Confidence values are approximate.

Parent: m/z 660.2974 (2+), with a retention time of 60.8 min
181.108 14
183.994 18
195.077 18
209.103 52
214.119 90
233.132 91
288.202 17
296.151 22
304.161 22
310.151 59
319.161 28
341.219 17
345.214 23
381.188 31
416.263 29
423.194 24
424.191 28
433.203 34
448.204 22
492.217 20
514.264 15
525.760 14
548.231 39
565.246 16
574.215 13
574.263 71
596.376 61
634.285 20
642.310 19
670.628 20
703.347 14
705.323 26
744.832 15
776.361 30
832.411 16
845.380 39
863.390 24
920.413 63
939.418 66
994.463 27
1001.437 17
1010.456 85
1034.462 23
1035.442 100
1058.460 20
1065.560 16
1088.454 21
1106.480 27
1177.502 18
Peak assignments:
319.161,y3
448.204,y4
634.285,y5
705.323,y6
776.361,y7
939.418,y8
1010.456,y9
574.263,y10++
310.151,b3
381.188,b4
1001.437,b9
1058.460,b10
492.217,b9-H2O++
Top candidate: TAHAYAAWEGDK 0.90
Chemical formula: C59H82N16O19
Theoretical neutral mass: 1318.5942 Da
Precursor error: -10.6 ppm
Share of listed intensity explained: 31%
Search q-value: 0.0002
Protein's organism: Chlorobaculum tepidum
Observed mass: 1318.580 Da

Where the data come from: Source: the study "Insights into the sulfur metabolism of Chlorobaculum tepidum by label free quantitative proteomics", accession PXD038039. Sample source (organism): Chlorobaculum tepidum TLS. Enzyme used for proteolysis: trypsin. Fragmented by HCD.